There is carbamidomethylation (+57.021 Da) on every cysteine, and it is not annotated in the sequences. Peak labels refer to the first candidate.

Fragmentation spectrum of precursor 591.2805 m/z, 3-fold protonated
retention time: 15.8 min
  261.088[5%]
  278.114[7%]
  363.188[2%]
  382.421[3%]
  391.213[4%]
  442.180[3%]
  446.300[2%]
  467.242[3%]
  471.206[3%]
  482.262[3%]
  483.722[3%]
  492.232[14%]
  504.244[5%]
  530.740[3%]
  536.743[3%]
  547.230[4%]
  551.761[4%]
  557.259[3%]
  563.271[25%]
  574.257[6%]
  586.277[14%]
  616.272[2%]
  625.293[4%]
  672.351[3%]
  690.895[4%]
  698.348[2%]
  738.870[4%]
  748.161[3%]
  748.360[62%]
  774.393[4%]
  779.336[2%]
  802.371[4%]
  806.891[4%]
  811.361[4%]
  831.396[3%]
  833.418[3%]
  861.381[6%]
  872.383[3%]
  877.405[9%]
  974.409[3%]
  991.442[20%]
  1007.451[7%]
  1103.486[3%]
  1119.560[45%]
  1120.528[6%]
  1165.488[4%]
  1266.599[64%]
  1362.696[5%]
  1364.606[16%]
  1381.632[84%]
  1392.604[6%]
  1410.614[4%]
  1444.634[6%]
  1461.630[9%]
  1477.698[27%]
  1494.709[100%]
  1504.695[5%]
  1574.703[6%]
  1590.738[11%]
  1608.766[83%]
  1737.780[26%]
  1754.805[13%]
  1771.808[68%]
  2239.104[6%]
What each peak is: 363.188 [y3 +SEK], 492.232 [y4 +E], 563.271 [y5 +A], 748.360 [y7 +NA], 877.405 [y8 +E], 991.442 [y9 +N], 1266.599 [y11 +FK], 1381.632 [y12 +D], 1494.709 [y13 +L], 1608.766 [y14 +N], 278.114 [b2 +YN], 974.409 [y9-NH3], 551.761 [y10-NH3^2+], 625.293 [y11-NH3^2+], 1364.606 [y12-NH3], 1477.698 [y13-NH3], 738.870 [y13-H2O^2+], 1590.738 [y14-H2O], 261.088 [b2-NH3], 1007.451 [b8-NH3], 1120.528 [b9-H2O], 1392.604 [b12-NH3]
Likeliest peptide: YNLDFKNENAAESEK
Reliability: firm, 99%
Runners-up: none
Formula: C76H114N20O29

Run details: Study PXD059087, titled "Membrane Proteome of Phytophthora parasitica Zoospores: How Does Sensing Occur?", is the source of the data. The sample analysed here came from Phytophthora nicotianae. Sample conditions: material: zoospore flagella membrane fraction; time: zoospore stage; medium: V8 liquid medium, then 2% water agar for 7 days, zoospores released in water; extract: membrane-enriched (Mem-PER), SDS-PAGE gel band in-gel tryptic digest. Enzymatic digestion was performed using trypsin. Acquisition was done on timsTOF Pro.